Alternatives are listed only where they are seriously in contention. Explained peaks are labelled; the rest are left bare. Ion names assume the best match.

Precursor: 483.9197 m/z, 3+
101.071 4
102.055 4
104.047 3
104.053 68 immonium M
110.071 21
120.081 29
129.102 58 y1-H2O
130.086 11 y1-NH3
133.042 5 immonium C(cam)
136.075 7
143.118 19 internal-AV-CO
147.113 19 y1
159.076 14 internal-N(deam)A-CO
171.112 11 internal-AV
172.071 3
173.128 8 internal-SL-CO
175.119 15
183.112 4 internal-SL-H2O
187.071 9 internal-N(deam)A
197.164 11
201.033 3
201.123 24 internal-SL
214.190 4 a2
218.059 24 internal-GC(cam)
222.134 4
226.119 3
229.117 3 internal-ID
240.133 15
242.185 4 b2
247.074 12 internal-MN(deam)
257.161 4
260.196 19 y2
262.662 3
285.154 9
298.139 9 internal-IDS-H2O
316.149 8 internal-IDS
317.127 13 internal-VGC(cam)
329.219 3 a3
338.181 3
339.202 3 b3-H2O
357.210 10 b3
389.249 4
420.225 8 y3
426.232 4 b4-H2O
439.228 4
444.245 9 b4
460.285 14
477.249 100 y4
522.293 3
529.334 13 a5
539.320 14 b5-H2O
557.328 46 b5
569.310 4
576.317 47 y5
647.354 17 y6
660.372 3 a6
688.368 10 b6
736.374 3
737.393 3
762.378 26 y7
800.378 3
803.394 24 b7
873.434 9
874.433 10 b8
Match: KIDSLMN(deam)AVGC(cam)LK
Confidence: 99%
Other candidates: none
Chemical formula: C61H108N16O20S2
Calculated monoisotopic mass: 1448.7367 Da
Explained intensity: 79%
Protein: Outer dense fiber protein 2 (ODF2, Q5BJF6)
Residues: 126-138
Taxon: Homo sapiens
Order taken from the database: K1-I2

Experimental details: Source species: Homo sapiens. Conditions of this sample: material: ejaculated spermatozoa. The enzyme used for digestion was trypsin. The peptide ions were fragmented by HCD.